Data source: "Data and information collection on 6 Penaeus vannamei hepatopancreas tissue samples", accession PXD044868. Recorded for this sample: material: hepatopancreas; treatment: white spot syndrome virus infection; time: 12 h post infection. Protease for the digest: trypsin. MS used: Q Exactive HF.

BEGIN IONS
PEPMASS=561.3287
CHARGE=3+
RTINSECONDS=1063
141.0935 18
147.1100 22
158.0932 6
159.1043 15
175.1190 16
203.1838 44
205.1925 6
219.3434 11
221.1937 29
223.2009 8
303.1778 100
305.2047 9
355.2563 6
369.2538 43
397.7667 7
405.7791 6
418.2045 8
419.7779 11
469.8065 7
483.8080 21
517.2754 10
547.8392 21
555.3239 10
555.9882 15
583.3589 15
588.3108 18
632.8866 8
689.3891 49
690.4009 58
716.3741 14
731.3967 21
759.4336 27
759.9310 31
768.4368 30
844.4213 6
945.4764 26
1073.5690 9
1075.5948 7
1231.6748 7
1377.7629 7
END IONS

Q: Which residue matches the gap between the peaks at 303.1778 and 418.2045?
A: A residue mass of 115.0269, that of aspartate (D), matches the observed gap of 115.0267.

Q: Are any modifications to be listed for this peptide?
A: Yes; an iTRAQ 8-plex tag on the N-terminus and an iTRAQ 8-plex tag on K1.

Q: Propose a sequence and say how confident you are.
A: [iTRAQ8plex]-K[iTRAQ8plex]TQQAVDAGR, probability 0.99

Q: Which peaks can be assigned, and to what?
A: 158.0932 is y1-NH3, 175.1190 is y1, 303.1778 is y3, 369.2538 is b1++, 418.2045 is y4, 419.7779 is b2++, 483.8080 is b3++, 517.2754 is y5, 547.8392 is b4++, 555.3239 is precursor-H2O+++, 583.3589 is b5++, 588.3108 is y6, 632.8866 is b6++, 690.4009 is b7++, 716.3741 is y7, 844.4213 is y8, 945.4764 is y9

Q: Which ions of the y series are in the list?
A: y1, y3, y4, y5, y6, y7, y8 and y9.

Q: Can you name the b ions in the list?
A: b1, b2, b3, b4, b5, b6 and b7.

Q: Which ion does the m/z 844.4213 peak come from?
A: Identity of m/z 844.4213: y8 - the last 8 residues (QQAVDAGR), charge 1+.